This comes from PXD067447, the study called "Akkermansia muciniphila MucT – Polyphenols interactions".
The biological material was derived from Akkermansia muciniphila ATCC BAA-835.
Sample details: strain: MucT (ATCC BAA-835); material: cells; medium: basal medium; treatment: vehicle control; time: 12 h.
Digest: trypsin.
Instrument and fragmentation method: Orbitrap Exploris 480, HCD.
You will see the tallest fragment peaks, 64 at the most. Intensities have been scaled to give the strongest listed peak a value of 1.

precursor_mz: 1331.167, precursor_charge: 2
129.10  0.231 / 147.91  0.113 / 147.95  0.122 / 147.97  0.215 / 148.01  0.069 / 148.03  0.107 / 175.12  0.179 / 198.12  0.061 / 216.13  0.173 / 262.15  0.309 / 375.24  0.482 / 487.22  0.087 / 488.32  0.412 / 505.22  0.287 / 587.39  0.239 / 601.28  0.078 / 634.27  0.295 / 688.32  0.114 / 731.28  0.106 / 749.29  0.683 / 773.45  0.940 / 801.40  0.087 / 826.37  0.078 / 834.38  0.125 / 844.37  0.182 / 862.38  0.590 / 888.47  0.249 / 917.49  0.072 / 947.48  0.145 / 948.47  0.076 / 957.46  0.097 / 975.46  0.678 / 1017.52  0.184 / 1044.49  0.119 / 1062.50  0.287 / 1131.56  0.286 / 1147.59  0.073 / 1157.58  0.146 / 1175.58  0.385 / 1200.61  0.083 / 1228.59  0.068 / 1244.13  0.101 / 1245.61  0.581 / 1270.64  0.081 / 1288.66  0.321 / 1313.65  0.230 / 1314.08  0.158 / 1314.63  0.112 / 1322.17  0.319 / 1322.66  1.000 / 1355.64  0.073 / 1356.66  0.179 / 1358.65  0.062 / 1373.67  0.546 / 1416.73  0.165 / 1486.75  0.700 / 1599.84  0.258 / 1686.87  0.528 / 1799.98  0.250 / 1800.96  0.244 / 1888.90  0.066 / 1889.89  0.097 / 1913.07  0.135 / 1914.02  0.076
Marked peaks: {"parent-NH3++": 1322.66, "y7": 773.45, "y13": 1486.75, "b7": 749.29, "b9": 975.46, "b8": 862.38, "y11": 1245.61, "y12": 1373.67, "y15": 1686.87, "y3": 375.24, "y4": 488.32, "b11": 1175.58, "b12": 1288.66, "parent-H2O++": 1322.17, "y2": 262.15, "b6": 634.27, "b5": 505.22, "b10": 1062.50, "y10": 1131.56, "y14": 1599.84, "y16": 1799.98, "y8": 888.47, "y5": 587.39, "y9": 1017.52, "b8-H2O": 844.37, "y1": 175.12, "y12-NH3": 1356.66, "internal-SK": 216.13, "b13": 1416.73, "b11-H2O": 1157.58, "a8": 834.38, "b10-H2O": 1044.49, "b7-H2O": 731.28, "b23++": 1244.13, "b9-H2O": 957.46, "b17 13C": 1889.89, "b5-H2O": 487.22, "b22++": 1200.61, "b12-H2O": 1270.64, "y12-H2O": 1355.64, "a11": 1147.59, "y11-NH3": 1228.59, "b17": 1888.90, "internal-SK-H2O": 198.12}
Rank 1: SSSKDEDILSLLQNNEDGEVILSR
Confidence in the match: 0.99
Monoisotopic mass: 2660.3141 Da; Explained intensity: 84%; Bonds covered: 18 of 23; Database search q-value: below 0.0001; From protein: Uncharacterized protein (Amuc_1149, B2UR90); Taxon: Akkermansia muciniphila; Order not shown by the fragments: S1-D5, G18-E19